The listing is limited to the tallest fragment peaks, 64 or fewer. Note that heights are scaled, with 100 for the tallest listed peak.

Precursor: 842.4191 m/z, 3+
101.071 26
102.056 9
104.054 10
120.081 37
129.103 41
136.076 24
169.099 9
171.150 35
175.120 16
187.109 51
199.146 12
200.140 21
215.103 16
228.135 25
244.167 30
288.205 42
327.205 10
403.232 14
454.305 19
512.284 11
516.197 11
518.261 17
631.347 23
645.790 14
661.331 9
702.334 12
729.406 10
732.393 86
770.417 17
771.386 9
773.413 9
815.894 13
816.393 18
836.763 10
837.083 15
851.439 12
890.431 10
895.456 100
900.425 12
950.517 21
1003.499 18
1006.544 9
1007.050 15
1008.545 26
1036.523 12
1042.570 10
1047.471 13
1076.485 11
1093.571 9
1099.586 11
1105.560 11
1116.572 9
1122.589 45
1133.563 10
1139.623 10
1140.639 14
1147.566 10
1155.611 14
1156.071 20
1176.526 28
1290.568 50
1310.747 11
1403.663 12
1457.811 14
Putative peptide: DVDDAVREFENINLYTIDDLR
Conf.: very strong
Modifications: none
Elemental formula: C109H169N29O40
Mass error: +10.8 ppm
Cleavages seen: 14 of 20
Protein match: Glutamyl-tRNA reductase (hemA, Q6M130)
Species: Methanococcus maripaludis
Neutral mass: 2524.235 Da
Stretches of unproven order: D1-V2, D3-A5, V6-F9
Fragment assignments: imm(E) (102.056), imm(F) (120.081), imm(Y) (136.076), y1 (175.120), a2 (187.109), NI-CO internal (200.140), b2 (215.103), NI internal (228.135), y2 (288.205), y3 (403.232), b5 (516.197), y4 (518.261), y5 (631.347), b11(2+) (645.790), b12(2+) (702.334), y6 (732.393), b14(2+) (815.894), b14(2+) iso1 (816.393), y7 (895.456), y8 (1008.545), b9 (1047.471), y9-NH3 (1105.560), y9 (1122.589), y19-NH3(2+) (1147.566), y19(2+) (1156.071), b10 (1176.526), b11 (1290.568), b12 (1403.663)

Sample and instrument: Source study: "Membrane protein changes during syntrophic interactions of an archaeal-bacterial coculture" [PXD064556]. Species listed for the study: Nitratidesulfovibrio vulgaris str. Hildenborough and Methanococcus maripaludis S2. Experimental condition: material: whole cells; medium: CCMA medium, anaerobic, 37 °C; time: stationary phase. The proteins underwent trypsin digestion. Instrument used: Orbitrap Exploris 480. Fragmentation used: HCD.